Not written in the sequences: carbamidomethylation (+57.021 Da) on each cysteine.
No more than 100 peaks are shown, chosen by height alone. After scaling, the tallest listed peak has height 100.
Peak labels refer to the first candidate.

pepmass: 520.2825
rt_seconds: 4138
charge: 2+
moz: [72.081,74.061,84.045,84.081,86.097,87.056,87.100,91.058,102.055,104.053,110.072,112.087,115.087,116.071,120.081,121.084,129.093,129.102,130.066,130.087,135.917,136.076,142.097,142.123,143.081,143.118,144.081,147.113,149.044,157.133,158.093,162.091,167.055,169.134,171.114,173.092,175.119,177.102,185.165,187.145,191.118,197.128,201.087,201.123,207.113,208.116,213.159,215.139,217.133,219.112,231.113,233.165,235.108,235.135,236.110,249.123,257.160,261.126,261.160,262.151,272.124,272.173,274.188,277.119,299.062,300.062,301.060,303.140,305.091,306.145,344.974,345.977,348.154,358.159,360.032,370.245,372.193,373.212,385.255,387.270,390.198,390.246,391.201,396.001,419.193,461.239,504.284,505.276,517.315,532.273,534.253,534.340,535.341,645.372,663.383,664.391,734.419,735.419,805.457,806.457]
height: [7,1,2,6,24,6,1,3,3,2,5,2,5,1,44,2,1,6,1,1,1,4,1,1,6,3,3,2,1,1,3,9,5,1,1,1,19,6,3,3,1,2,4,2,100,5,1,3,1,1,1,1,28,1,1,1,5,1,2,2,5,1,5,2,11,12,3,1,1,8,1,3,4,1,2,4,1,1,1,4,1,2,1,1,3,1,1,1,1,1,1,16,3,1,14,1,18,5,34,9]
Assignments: y1 +R at 175.119, y2 +V at 274.188, y3 +L at 387.270, y4 +F at 534.340, y5 +E at 663.383, y6 +A at 734.419, y7 +A at 805.457, b2 +SF at 235.108, b3 +A at 306.145, y1-NH3 at 158.093, y2-NH3 at 257.160, y3-NH3 at 370.245, y4-NH3 at 517.315, y5-H2O at 645.372, a2 at 207.113, int AA-CO at 115.087, int AA at 143.081, int AE-CO at 173.092, int LV-CO at 185.165, int FA-CO at 191.118, int AE at 201.087, int LV at 213.159, int FA at 219.112, int FL-CO at 233.165, int EF-CO at 249.123, int FL at 261.160, int AAE at 272.124, int EF at 277.119, int AEF at 348.154, int FAAE at 419.193, int AEFL at 461.239, V immonium at 72.081, E-H2O immonium at 84.045, L/I immonium at 86.097, E immonium at 102.055, R-NH3 immonium at 112.087, F immonium at 120.081, L/I immonium iso1 at 87.100, F immonium iso1 at 121.084, a2 iso1 at 208.116, b2 iso1 at 236.110, y4 iso1 at 535.341, y5 iso1 at 664.391, y6 iso1 at 735.419, y7 iso1 at 806.457
Peptide matches:
  SFAAEFLVR, probability 99%
PTMs: none
Chemical formula: C49H74N12O13
Calculated monoisotopic mass: 1038.5498 Da
Intensity explained: 75%
Backbone bonds with an ion: 7 of 8
Protein: UDP-glucose 4-epimerase (SAMN04488557_0477, A0A1I7MVM4)
Position in protein: 57-65
Order not fixed by the main ion series: S1-F2

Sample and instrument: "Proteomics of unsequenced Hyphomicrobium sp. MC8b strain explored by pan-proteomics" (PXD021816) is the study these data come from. Sample source (organism): Hyphomicrobium sp. MC8b. Conditions of this sample: strain: MC8b; material: cells; medium: mineral minimal medium; time: exponential phase; genome: PRJEB40967. Proteins were subjected to digestion with trypsin. Analysis was carried out on Q Exactive HF.